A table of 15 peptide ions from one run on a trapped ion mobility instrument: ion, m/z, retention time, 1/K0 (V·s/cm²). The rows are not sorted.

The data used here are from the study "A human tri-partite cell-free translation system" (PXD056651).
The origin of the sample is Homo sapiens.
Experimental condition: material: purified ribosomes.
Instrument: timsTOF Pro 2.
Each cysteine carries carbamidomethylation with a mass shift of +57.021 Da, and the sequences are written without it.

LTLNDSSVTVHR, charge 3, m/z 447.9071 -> 1/K0 0.748, RT 39.1 min
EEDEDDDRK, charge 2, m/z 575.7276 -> 1/K0 0.829, RT 1.4 min
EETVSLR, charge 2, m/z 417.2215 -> 1/K0 0.776, RT 24.1 min
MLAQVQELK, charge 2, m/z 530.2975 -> 1/K0 0.870, RT 47.8 min
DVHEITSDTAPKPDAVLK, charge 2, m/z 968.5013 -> 1/K0 1.132, RT 49.7 min
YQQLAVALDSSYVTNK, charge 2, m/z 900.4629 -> 1/K0 1.099, RT 71.5 min
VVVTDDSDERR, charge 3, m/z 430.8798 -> 1/K0 0.717, RT 13.3 min
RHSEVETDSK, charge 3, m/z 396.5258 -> 1/K0 0.708, RT 3.3 min
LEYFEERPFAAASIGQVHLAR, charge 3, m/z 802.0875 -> 1/K0 1.056, RT 77.5 min
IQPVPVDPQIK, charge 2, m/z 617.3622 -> 1/K0 0.913, RT 59.1 min
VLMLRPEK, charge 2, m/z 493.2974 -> 1/K0 0.828, RT 33.5 min
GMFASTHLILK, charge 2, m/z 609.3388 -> 1/K0 0.950, RT 62.7 min
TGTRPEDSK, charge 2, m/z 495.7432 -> 1/K0 0.800, RT 3.9 min
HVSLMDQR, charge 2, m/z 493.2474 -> 1/K0 0.829, RT 20.6 min
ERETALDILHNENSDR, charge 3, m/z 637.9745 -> 1/K0 0.890, RT 45.1 min